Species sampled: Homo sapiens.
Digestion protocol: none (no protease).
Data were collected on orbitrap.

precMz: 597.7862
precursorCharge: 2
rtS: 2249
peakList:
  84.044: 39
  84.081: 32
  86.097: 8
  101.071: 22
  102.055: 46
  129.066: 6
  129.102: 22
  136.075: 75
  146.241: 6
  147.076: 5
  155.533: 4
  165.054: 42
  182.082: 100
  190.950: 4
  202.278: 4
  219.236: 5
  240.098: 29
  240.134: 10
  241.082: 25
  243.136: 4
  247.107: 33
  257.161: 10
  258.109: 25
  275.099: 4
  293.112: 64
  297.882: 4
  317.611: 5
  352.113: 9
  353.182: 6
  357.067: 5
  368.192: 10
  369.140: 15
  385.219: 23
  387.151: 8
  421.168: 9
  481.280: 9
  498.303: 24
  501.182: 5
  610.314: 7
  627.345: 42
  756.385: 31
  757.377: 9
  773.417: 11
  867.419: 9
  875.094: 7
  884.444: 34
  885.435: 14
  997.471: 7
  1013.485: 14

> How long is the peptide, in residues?
The peptide has 9 residues.

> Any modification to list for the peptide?
None.

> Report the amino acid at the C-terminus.
The residue is tyrosine (Y).

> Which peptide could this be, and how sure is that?
KQQLEEQEY (very high)

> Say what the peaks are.
84.044 [imm(E-18)], 84.081 [imm(K-17)], 86.097 [imm(L/I)], 101.071 [imm(Q)], 102.055 [imm(E)], 136.075 [imm(Y)], 182.082 [y1], 240.098 [int(EQ-18)], 240.134 [b2-17], 243.136 [int(LE)], 257.161 [b2], 258.109 [int(EQ)], 293.112 [y2-18], 368.192 [b3-17], 369.140 [int(EEQ-18)], 385.219 [b3], 387.151 [int(EEQ)], 421.168 [y3-18], 481.280 [b4-17], 498.303 [b4], 610.314 [b5-17], 627.345 [b5], 756.385 [b6], 867.419 [b7-17], 884.444 [b7], 1013.485 [b8]

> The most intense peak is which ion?
The ion y1 gives the peak at m/z 182.082; it corresponds to the last residue (Y), charge 1+.